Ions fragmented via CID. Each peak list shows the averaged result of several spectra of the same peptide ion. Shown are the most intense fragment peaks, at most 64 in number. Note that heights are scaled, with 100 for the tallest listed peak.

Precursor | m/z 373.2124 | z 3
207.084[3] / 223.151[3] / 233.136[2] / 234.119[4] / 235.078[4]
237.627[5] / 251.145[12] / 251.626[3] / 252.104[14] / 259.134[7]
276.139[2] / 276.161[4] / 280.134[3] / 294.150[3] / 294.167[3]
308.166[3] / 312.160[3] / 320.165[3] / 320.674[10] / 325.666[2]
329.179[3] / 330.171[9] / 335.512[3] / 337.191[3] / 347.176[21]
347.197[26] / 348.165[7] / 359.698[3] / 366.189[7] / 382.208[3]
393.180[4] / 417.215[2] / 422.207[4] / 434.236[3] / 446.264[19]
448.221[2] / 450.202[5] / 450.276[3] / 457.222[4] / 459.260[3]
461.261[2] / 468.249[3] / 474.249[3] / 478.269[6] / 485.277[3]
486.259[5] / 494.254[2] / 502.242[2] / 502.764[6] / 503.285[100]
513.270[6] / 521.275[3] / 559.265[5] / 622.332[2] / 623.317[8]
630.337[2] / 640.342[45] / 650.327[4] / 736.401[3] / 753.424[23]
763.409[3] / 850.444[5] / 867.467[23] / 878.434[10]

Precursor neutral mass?
The value is 1116.615 Da, the product of (m/z − 1.00728) and 3.

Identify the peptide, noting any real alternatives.
LHNLHGVATR
Conf.: confident, 99%

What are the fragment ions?
- y5, 503.285
- y6, 640.342
- y3, 347.197
- y7, 753.424
- y8, 867.467
- b3-H2O, 347.176
- y4, 446.264
- internal HN, 252.104
- b2, 251.145
- y6++, 320.674
- y3-NH3, 330.171
- y6-NH3, 623.317
- y2-NH3, 259.134
- b4, 478.269
- y9++, 502.764
- y5-NH3, 486.259
- y8-NH3, 850.444
- y2, 276.161
- internal NLHG, 422.207
- y9+++, 335.512
- a3, 337.191
- y6-NH3++, 312.160
- internal HGV, 294.150
- b5++, 308.166
- internal GVAT, 329.179
- y5-H2O, 485.277
- a2, 223.151
- y7-NH3, 736.401
- a4, 450.276
- y8++, 434.236
- y9-NH3++, 494.254
- b2-H2O, 233.136
- y6-H2O, 622.332
- internal HNLH, 502.242